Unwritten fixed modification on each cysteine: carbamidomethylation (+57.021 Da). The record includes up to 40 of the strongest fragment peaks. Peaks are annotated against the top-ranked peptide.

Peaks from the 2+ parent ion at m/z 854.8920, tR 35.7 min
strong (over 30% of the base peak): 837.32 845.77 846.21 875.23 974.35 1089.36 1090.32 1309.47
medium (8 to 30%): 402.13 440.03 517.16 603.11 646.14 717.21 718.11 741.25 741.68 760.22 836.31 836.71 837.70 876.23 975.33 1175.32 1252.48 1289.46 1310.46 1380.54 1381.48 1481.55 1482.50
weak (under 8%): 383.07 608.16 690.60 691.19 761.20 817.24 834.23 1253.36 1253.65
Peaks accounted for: {"383.07": "b4-NH3", "402.13": "y4", "440.03": "b5-NH3", "517.16": "y5", "603.11": "b6-NH3", "646.14": "y6", "690.60": "y13++", "717.21": "b7-H2O", "718.11": "b7-NH3", "741.25": "y14++", "760.22": "y7", "761.20": "y7 M+1", "817.24": "b8-NH3", "834.23": "b8", "845.77": "precursor-H2O++", "875.23": "y8", "876.23": "y8 M+1", "974.35": "y9", "975.33": "y9 M+1", "1089.36": "y10", "1090.32": "y10 M+1", "1175.32": "b11-NH3", "1252.48": "y11", "1253.36": "y11 M+1", "1289.46": "b12-H2O", "1309.47": "y12", "1310.46": "y12 M+1", "1380.54": "y13", "1381.48": "y13 M+1", "1481.55": "y14", "1482.50": "y14 M+1"}
Proposed sequence: QVTAGYDVDNEDGAVR
Chance of being right: 0.99
Modified residues: none | Formula: C70H109N21O29 | Precursor error: -0.3 ppm | Bonds covered: 11 of 15 | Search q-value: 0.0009 | Measured neutral mass: 1707.769 Da | Peptide ends: one end was not made by the enzyme

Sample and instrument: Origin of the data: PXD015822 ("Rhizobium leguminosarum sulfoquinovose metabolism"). Sample source (organism): Rhizobium cf. leguminosarum. The study examines how Rhizobium leguminosarum metabolises sulfoquinovose by comparing whole-cell proteomes of cultures grown with and without sulfoquinovose. Five biological replicates per growth condition were analysed by label-free quantification. Experimental condition: material: whole cell lysate; treatment: sulfoquinovose. The proteins were cleaved with trypsin. Fragmentation: CID; instrument: LTQ Orbitrap Elite. Expect fragment mass errors of up to 0.5 m/z.